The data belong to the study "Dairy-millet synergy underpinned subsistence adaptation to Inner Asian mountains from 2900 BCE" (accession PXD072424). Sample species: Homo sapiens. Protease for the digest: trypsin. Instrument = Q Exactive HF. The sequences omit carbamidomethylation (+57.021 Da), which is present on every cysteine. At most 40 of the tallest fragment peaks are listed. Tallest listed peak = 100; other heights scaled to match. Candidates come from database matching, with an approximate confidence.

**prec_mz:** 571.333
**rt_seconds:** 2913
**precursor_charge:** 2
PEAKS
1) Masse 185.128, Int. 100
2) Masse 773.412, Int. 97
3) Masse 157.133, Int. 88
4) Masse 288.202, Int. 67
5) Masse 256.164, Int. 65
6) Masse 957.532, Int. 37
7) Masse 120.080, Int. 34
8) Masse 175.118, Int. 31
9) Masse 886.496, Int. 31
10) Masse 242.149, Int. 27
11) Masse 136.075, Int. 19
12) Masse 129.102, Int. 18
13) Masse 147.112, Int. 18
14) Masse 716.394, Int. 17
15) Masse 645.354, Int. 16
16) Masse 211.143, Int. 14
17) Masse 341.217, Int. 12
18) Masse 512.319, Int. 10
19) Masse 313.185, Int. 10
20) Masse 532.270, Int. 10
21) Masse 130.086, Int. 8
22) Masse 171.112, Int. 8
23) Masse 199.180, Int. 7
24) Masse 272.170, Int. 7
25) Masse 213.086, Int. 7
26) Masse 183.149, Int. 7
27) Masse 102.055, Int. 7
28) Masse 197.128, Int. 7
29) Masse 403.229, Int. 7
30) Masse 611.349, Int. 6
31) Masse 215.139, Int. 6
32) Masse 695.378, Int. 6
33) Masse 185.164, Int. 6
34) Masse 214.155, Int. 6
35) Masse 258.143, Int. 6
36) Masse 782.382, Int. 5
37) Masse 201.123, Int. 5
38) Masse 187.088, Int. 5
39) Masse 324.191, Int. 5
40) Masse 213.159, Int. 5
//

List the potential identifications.
ALALGALQ[Deamidated]N[Deamidated]IR
How sure: very strong, 99%
Competing matches: none in contention

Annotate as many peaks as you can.
a2 (157.133); int(LG) (171.112); y1 (175.118); b2 (185.128); int(ALG) (242.149); b3 (256.164); y2 (288.202); int(ALGA) (313.185); y3 (403.229); y4 (532.270); y5 (645.354); y6 (716.394); y7 (773.412); y8 (886.496); y9 (957.532)

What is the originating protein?
Collagen alpha-1(XII) chain (COL12A1, Q99715), residues 2385 to 2395.

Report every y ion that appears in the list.
y1, y2, y3, y4, y5, y6, y7, y8 and y9.